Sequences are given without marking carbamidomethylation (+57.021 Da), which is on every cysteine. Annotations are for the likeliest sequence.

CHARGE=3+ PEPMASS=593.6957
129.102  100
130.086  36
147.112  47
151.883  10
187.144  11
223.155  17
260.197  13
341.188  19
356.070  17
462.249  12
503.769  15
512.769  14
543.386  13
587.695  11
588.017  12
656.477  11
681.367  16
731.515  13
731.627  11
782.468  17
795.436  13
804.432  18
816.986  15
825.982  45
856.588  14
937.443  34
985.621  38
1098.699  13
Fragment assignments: 147.112 -> y1; 260.197 -> y2; 187.144 -> y3²⁺; 543.386 -> y5; 656.477 -> y6; 856.588 -> y8; 985.621 -> y9; 1098.699 -> y10; 782.468 -> y15²⁺; 825.982 -> y16²⁺; 681.367 -> b7; 341.188 -> b7²⁺; 462.249 -> b9²⁺; 512.769 -> b10²⁺; 816.986 -> b16²⁺; 129.102 -> y1-H2O; 130.086 -> y1-NH3; 503.769 -> b10-H2O²⁺; 587.695 -> precursor-H2O³⁺; 588.017 -> precursor-NH3³⁺
Candidates:
1) KSALSGHLETVILGLLK 0.99
Mods: none | Chemical formula: C81H143N21O23 | Theoretical neutral mass: 1778.0666 Da | Share of listed intensity explained: 78% | Bond coverage: 11 of 16 | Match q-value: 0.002 | Measured neutral mass: 1778.065 Da | Specificity: one end was not made by the enzyme

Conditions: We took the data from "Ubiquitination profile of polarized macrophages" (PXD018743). Sample from Mus musculus. Urea lysis, DTT reduction, iodoacetamide alkylation, trypsin digestion, C18 desalting, K-ε-GG antibody enrichment (PTMScan); nanoLC on 30 cm C18 column, Q Exactive Plus data-dependent top 10, positive mode. Proteolysis was carried out with trypsin. Fragmentation by HCD.